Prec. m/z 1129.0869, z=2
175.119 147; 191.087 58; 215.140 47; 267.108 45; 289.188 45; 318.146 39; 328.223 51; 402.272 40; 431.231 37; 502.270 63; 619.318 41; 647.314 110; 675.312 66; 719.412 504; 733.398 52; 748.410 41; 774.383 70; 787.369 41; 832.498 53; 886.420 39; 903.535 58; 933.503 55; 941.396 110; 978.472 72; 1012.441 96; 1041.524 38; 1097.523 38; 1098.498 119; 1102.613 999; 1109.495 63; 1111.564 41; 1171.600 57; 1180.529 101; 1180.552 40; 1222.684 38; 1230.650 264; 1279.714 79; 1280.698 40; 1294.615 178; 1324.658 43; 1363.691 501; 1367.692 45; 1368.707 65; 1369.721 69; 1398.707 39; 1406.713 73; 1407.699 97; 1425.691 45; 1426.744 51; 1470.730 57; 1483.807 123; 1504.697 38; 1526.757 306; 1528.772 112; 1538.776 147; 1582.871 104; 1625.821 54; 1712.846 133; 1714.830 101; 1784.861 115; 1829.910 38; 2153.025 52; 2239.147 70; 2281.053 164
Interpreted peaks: 289.188 y3, 318.146 internal PGY, 402.272 y4, 431.231 internal LPGY, 502.270 internal PGYLA, 675.312 b6, 719.412 y7, 774.383 b7, 832.498 y8, 903.535 y9, 978.472 b9, 1222.684 y12, 1279.714 y13, 1425.691 b14, 1483.807 y15, 1538.776 b15, 1582.871 y16
Best match: TKADC(cam)VVGFGGYVALPGYLAAK
Match probability: 90%
PTMs: carbamidomethylation on C5; Chemical formula: C104H161N25O29S; Monoisotopic mass: 2256.1613 Da; Share of listed intensity explained: 24%; Backbone bonds with an ion: 9 of 21; Source protein: UDP-N-acetylglucosamine--N-acetylmuramyl-(pentapeptide) pyrophosphoryl-undecaprenol N-acetylglucosamine transferase (murG2, A0ABY3Z885); Residues: 91-112; Observed mass: 2256.159 Da; Stretches of unproven order: T1-V6, G8-F9, G11-V13, P16-Y18, A20-K22

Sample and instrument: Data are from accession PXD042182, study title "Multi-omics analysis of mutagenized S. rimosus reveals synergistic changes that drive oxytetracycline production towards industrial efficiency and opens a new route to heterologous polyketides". Species: Streptomyces rimosus subsp. rimosus. For digestion, trypsin was used. The peptides were measured on Q Exactive HF. Fragment peaks have been charge-reduced to 1+ wherever their charge could be determined.